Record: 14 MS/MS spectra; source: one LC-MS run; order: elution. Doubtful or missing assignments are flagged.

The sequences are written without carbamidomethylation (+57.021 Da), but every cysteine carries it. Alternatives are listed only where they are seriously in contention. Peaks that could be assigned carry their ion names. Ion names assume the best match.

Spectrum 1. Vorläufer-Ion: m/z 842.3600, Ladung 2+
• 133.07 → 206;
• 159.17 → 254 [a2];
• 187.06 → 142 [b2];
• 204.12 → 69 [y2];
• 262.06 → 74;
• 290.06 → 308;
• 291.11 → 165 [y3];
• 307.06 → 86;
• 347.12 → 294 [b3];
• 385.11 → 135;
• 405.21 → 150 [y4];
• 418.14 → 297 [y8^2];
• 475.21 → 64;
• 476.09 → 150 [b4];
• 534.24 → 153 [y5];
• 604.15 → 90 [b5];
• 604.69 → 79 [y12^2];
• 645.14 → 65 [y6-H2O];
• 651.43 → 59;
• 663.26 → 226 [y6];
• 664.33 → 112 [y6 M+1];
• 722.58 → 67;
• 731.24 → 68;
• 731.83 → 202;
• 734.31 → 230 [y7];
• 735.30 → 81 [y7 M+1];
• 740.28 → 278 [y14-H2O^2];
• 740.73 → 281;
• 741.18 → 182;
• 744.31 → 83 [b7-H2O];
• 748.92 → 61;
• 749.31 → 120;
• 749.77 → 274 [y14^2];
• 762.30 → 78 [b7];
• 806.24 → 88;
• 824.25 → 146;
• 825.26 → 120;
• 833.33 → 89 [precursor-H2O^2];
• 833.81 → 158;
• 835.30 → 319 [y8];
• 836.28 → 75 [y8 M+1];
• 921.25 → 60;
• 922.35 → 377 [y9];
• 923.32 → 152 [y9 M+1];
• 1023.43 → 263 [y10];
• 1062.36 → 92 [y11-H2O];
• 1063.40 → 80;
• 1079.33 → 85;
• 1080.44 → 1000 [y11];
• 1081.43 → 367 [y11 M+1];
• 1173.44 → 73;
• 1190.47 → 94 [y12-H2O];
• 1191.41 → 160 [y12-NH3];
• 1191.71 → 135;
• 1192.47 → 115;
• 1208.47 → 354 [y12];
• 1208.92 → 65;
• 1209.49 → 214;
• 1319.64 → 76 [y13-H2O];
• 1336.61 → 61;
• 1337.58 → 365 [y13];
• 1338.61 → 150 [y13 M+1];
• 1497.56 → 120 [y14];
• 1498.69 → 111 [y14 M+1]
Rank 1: SVCEQGTSTAEQ(deam)NSGK (prob. 0.85); SVCEQGTSTAEQN(deam)SGK (prob. 0.10)

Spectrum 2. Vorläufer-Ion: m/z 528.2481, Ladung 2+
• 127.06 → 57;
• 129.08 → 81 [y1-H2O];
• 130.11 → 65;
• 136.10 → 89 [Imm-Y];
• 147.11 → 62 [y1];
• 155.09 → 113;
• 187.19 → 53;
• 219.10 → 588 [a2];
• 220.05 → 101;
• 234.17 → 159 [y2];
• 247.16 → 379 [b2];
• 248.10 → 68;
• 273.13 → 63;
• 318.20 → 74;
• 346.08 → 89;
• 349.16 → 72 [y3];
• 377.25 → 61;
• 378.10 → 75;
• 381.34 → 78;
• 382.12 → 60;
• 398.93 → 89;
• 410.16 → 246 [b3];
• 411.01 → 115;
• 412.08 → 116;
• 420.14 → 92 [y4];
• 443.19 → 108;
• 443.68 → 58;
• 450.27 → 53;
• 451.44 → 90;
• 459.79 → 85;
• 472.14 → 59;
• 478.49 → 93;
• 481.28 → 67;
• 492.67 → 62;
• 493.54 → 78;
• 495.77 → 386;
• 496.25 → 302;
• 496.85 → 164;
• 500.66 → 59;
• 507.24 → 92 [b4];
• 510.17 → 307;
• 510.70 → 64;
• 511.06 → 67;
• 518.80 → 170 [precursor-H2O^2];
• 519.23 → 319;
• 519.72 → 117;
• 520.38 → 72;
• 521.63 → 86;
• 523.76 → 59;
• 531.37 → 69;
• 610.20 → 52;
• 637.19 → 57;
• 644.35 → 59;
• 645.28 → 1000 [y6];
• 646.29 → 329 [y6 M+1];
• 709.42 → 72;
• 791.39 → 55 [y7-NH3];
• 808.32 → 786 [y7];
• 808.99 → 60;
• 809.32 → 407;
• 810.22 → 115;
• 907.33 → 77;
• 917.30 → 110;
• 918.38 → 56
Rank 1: M(ox)VYPQADSK at M+1 (prob. 0.99)

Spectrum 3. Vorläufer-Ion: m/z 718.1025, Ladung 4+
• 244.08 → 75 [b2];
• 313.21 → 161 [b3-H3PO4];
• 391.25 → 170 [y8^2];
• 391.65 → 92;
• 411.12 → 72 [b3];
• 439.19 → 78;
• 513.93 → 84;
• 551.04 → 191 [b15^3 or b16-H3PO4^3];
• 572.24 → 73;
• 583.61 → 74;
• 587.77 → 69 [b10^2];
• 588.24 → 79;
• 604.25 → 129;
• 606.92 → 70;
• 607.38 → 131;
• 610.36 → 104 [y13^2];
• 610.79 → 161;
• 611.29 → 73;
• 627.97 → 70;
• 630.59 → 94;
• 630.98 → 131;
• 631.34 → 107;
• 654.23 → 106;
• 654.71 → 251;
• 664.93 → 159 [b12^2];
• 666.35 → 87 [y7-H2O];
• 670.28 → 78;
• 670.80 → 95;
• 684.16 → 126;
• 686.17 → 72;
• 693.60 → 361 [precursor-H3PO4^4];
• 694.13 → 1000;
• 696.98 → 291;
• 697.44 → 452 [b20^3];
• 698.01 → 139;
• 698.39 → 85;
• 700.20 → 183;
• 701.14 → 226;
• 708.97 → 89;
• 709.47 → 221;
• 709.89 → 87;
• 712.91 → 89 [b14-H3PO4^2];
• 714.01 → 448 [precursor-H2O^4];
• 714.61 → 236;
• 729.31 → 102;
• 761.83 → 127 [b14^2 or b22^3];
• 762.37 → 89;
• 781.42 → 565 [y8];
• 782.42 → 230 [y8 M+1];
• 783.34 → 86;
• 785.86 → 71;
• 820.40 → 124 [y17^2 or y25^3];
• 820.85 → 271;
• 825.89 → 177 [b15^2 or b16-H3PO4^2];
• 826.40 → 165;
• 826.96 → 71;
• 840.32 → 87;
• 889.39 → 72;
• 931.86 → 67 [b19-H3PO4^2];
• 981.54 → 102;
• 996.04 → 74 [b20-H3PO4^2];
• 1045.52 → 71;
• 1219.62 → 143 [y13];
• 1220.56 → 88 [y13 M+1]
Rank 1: RSS(ph)PSNRPPDGPGHQPAAAKPPSPAQGK (prob. 0.75); RS(ph)SPSNRPPDGPGHQPAAAKPPSPAQGK (prob. 0.10)

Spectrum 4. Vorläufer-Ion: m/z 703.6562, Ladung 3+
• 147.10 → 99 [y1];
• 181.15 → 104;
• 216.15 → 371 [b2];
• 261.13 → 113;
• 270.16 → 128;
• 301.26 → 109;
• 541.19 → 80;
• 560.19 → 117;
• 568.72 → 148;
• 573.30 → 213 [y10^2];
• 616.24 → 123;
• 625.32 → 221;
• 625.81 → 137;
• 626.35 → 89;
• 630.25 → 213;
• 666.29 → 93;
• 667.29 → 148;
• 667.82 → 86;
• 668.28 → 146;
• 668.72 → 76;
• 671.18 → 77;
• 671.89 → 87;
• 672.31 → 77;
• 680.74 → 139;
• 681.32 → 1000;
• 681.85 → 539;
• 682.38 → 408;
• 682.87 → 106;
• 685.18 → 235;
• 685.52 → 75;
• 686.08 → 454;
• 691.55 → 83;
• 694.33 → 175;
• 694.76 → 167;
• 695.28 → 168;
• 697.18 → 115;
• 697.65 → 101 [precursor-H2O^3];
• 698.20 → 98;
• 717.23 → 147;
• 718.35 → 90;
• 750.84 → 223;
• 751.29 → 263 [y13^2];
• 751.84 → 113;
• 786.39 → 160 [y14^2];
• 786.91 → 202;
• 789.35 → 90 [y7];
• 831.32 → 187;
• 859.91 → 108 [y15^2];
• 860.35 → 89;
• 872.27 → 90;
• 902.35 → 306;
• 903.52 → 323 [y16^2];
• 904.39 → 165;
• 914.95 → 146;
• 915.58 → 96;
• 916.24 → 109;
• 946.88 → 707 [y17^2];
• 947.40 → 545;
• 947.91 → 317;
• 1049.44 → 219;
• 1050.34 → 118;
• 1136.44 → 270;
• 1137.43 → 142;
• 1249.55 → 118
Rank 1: SQSSM(ox)APEEEQVANKAEEK at M+1 (prob. 0.99)

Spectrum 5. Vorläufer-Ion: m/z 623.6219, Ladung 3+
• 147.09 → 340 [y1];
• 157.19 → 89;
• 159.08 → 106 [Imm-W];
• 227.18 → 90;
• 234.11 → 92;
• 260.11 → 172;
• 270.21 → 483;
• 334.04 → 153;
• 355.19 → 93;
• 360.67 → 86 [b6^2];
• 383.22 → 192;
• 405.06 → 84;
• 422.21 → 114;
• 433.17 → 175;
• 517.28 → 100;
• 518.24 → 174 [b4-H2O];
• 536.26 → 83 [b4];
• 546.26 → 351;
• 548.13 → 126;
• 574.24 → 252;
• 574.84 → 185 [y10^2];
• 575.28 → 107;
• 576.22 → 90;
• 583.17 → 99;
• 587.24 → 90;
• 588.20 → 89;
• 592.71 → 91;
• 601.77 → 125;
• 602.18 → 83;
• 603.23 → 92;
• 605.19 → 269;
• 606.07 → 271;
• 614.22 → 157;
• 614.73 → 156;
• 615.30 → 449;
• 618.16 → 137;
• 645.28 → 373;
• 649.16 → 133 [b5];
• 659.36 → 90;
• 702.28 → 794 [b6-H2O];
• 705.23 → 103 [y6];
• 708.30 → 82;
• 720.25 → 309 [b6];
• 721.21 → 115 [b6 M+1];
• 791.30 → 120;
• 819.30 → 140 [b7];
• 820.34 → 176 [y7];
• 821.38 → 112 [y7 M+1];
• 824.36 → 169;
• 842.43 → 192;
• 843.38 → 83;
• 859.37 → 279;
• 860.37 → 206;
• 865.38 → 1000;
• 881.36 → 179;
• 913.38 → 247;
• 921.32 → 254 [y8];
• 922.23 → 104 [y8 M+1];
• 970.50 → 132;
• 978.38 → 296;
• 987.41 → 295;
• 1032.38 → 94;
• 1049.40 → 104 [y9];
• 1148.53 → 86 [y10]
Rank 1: HWDPLAVQTDEGQEDK at M+1 (prob. 0.99)

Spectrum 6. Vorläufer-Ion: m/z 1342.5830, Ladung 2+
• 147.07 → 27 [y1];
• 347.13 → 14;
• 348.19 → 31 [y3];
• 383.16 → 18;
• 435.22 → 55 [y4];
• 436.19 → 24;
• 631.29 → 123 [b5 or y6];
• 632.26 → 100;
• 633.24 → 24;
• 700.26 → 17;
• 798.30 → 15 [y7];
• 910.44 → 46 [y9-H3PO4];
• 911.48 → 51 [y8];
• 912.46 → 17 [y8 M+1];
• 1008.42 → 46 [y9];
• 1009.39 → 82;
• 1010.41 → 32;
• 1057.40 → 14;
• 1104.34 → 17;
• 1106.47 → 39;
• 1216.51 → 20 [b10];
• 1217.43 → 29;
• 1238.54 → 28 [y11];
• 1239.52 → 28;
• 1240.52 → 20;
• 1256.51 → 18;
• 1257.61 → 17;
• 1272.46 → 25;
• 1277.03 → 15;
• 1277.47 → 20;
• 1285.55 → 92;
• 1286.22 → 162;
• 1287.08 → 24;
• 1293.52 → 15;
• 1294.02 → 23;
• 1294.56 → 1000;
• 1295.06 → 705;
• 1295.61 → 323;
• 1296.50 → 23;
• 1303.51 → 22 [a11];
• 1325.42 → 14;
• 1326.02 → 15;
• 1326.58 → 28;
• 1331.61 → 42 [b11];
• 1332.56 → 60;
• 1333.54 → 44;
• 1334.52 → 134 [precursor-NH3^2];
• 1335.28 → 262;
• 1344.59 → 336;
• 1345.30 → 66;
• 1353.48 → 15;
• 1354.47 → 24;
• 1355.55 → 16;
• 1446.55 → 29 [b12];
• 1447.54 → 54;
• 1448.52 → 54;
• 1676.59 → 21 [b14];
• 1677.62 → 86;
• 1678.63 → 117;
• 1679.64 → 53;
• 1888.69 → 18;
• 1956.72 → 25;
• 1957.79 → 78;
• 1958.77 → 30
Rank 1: TEEDRENTQIDDTEPLS(ph)PVSNSK (prob. 0.90)

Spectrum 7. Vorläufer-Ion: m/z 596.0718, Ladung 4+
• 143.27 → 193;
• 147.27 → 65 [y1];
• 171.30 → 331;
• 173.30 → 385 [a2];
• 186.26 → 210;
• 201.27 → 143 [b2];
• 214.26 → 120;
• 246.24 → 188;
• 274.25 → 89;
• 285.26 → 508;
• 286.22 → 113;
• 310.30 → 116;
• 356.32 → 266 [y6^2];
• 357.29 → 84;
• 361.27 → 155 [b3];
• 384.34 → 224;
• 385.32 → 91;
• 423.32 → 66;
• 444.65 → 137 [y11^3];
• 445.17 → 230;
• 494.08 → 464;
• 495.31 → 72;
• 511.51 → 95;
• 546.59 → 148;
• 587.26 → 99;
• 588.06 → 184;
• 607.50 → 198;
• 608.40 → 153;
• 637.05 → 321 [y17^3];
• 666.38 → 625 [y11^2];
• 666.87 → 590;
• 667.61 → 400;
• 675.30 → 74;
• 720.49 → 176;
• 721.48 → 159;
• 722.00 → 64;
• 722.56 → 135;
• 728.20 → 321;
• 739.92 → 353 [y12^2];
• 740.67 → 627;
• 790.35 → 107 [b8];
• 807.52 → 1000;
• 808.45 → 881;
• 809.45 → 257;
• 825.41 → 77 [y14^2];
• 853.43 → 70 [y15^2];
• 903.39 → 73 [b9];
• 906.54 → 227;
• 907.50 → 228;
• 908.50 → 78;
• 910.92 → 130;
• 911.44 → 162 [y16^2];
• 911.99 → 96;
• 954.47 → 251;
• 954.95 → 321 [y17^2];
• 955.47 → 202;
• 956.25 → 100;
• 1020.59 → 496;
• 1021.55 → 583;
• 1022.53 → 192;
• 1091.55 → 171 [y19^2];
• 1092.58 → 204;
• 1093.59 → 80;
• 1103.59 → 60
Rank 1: SLCLSN(deam)GGIFPETHRPLLLQK (prob. 0.85)

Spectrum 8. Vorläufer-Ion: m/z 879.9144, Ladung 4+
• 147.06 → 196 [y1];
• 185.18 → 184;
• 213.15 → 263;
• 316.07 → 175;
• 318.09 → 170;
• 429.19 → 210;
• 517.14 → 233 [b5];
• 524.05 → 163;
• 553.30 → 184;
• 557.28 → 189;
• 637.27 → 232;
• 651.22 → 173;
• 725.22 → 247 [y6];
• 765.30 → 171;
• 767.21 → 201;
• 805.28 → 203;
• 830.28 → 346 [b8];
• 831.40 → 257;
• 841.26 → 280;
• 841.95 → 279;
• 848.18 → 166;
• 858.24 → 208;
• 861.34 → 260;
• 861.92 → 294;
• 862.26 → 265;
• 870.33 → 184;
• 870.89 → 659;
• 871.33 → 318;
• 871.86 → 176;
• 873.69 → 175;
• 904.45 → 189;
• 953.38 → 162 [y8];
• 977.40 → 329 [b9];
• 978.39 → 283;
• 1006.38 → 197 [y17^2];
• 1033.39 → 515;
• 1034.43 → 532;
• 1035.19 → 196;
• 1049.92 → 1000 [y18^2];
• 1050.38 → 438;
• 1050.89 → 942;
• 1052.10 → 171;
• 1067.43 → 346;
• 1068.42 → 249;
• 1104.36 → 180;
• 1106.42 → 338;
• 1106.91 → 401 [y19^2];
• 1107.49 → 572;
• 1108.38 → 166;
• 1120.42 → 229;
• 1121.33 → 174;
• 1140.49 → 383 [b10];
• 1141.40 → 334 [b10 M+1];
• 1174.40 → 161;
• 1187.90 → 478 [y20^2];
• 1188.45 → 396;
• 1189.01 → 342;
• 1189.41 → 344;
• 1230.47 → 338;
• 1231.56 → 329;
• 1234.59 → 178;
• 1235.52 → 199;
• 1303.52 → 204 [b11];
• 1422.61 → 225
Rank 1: KSTSIQGQFYYISDDTPHQSYDDLNYTLSK at M+2 (prob. 0.90)

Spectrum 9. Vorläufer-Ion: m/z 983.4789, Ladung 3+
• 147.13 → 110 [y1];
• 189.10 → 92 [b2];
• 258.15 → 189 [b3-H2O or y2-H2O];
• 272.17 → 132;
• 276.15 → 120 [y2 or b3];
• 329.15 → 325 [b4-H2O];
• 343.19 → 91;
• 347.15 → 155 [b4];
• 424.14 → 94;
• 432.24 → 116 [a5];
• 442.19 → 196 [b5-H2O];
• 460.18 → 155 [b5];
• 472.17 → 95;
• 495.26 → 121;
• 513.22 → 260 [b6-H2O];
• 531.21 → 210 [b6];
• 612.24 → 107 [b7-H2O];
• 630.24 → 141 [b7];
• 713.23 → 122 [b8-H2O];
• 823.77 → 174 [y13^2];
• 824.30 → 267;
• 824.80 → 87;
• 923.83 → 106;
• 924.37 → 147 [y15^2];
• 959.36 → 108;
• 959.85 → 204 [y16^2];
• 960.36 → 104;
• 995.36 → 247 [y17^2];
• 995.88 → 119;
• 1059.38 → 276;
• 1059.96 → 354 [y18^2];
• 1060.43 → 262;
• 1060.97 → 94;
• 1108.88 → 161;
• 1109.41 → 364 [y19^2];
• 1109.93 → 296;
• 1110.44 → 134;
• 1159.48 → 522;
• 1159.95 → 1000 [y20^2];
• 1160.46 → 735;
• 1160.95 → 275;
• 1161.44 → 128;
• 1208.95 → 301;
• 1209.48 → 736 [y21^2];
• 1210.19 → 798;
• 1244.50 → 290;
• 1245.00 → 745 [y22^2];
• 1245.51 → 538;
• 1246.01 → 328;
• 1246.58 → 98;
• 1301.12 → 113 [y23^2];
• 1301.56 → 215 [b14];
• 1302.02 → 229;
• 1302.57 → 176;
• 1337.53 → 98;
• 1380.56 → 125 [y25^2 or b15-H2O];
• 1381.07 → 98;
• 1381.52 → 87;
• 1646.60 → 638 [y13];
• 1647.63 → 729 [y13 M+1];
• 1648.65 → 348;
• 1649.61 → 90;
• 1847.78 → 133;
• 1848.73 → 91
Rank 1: TSSALAVTVEAASLPEEEKEEEELEEK at M+1 (prob. 0.90)

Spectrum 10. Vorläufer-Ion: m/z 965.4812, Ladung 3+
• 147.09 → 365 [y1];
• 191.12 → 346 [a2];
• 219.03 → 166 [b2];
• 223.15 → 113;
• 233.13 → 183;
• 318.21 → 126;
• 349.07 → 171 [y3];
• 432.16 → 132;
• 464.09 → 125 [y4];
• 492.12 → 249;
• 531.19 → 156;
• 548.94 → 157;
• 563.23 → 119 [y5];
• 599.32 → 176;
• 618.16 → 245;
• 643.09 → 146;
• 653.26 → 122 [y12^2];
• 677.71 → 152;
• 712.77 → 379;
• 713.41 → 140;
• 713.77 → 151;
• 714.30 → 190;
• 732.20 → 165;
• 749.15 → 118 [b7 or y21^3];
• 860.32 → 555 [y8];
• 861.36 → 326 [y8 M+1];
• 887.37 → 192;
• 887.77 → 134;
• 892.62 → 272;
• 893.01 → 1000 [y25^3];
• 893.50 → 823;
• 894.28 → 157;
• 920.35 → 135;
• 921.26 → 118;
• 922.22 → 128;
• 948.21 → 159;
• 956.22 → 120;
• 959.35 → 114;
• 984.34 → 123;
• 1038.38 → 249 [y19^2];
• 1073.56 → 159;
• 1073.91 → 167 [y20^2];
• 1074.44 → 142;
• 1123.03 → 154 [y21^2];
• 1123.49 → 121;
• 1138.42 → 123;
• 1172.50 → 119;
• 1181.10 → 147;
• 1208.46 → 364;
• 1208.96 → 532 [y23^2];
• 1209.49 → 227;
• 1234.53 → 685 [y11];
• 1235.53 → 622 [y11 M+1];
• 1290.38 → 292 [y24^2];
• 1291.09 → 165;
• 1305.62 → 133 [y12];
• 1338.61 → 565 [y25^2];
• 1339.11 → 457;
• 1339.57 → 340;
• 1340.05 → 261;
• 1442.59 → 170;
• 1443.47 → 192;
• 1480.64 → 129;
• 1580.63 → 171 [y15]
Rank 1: AFPYGNVAFPHLTSSAPSW(kyn)PSLVDTTK (prob. 0.85)

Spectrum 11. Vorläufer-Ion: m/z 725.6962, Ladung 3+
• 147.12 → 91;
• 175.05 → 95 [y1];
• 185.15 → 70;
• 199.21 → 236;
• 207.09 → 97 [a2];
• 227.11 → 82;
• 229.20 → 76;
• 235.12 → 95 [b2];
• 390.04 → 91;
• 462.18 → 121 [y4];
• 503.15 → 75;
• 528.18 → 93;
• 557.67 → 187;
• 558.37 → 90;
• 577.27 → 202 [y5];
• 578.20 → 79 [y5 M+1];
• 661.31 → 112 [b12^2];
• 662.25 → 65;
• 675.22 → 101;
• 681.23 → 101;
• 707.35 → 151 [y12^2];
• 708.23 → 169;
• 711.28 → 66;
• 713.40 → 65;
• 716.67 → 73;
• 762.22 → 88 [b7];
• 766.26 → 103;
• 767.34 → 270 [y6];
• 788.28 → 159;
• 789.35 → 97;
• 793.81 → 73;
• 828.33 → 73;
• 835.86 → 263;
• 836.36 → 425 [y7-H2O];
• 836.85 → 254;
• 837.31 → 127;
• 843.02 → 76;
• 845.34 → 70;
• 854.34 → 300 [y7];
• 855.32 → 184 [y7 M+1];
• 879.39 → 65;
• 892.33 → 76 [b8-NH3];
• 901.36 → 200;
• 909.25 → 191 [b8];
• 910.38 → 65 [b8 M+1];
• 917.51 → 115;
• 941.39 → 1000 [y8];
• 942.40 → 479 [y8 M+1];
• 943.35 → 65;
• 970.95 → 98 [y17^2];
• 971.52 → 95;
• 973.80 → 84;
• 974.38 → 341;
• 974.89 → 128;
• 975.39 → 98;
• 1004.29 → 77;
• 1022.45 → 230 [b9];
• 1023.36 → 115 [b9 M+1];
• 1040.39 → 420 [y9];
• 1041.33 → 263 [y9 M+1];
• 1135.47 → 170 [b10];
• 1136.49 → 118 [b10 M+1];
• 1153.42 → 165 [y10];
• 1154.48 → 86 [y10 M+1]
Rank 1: FSPNTSQFLLVSSW(kyn)DTSVR (prob. 0.90)

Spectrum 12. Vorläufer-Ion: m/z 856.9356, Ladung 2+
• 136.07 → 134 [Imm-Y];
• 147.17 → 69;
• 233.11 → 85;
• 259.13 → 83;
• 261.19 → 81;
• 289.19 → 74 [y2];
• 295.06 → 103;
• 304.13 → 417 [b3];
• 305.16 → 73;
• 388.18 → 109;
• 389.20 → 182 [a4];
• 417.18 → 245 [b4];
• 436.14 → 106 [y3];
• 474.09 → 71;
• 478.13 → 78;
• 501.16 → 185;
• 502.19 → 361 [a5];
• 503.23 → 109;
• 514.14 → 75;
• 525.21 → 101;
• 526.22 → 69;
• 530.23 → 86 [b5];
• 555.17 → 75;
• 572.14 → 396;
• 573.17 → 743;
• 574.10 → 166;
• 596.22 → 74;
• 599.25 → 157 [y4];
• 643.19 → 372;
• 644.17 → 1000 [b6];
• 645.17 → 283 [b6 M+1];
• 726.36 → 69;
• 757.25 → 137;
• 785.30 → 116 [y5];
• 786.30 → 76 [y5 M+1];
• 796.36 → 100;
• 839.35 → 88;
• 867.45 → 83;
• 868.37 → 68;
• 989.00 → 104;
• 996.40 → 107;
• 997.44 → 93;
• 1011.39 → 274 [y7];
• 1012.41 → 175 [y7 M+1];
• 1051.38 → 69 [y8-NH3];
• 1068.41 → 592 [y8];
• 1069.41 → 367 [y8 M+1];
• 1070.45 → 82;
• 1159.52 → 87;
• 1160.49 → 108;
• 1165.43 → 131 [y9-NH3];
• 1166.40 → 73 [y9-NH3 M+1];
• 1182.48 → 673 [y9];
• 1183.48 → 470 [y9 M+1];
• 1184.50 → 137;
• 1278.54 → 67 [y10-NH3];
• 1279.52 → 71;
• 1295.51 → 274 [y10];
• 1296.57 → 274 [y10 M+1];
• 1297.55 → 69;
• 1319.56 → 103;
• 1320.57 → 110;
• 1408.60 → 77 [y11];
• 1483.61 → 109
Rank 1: GVFLLNGPEWYFNR at M+1 (prob. 0.98)

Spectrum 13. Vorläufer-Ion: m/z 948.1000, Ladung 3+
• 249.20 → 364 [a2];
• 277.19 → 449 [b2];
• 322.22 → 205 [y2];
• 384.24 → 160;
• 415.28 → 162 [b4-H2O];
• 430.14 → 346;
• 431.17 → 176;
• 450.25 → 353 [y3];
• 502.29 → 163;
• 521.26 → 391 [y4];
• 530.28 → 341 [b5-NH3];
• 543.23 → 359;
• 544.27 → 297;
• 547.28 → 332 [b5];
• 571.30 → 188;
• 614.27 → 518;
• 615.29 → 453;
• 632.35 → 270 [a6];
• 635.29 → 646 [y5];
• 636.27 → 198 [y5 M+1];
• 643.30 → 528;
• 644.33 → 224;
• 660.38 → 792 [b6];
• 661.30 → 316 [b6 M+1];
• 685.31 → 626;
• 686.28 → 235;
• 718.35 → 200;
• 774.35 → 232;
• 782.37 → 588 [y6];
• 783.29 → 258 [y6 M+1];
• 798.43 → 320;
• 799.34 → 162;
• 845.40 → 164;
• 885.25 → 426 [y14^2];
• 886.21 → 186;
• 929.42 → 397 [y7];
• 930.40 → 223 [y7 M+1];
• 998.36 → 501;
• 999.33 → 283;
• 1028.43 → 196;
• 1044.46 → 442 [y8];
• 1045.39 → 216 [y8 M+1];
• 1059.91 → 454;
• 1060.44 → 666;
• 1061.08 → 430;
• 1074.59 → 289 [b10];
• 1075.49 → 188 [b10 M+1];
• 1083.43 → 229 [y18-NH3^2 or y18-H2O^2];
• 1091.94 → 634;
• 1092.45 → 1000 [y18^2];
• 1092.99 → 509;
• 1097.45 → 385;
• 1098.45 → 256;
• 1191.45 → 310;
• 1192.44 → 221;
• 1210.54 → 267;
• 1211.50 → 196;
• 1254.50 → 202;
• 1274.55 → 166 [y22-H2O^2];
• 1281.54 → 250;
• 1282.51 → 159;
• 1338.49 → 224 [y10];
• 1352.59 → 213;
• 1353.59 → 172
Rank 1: LYVGNIPFGITEEAMM(diox)DFFNAQM(ox)R (prob. 0.45); LYVGNIPFGITEEAM(diox)MDFFNAQM(ox)R (prob. 0.40)

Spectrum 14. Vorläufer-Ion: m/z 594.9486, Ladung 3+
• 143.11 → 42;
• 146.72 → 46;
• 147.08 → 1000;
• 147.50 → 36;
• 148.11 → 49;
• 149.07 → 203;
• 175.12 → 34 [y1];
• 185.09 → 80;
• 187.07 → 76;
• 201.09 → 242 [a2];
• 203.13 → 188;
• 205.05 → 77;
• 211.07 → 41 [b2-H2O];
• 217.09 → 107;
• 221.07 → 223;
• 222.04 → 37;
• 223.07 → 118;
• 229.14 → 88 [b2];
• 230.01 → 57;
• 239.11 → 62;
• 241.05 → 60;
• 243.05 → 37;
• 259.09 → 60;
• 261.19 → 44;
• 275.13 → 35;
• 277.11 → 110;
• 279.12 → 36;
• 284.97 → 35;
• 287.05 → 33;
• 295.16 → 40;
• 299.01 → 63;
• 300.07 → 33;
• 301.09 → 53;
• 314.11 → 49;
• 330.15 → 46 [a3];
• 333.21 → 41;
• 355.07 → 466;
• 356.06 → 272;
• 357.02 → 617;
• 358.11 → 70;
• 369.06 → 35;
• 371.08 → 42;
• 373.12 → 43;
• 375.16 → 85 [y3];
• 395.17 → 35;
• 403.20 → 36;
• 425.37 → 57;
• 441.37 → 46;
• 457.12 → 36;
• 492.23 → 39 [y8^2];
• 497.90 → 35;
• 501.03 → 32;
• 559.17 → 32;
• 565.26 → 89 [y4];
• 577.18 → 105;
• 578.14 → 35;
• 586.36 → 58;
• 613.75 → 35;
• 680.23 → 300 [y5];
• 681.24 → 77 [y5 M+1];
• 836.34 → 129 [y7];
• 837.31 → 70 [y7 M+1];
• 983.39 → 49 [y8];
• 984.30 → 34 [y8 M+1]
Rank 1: DLEEALEM(ox)GVDW(kyn)SLR (prob. 0.90)

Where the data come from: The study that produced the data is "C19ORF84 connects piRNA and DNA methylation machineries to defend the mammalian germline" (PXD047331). The sample is from Mus musculus. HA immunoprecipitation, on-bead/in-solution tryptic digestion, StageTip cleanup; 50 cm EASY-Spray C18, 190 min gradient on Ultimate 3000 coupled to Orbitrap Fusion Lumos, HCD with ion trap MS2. The enzyme used for digestion was trypsin. The instrument was Orbitrap Fusion Lumos, and the fragmentation method was HCD. Fragment masses are of low resolution, good to about 0.5 m/z.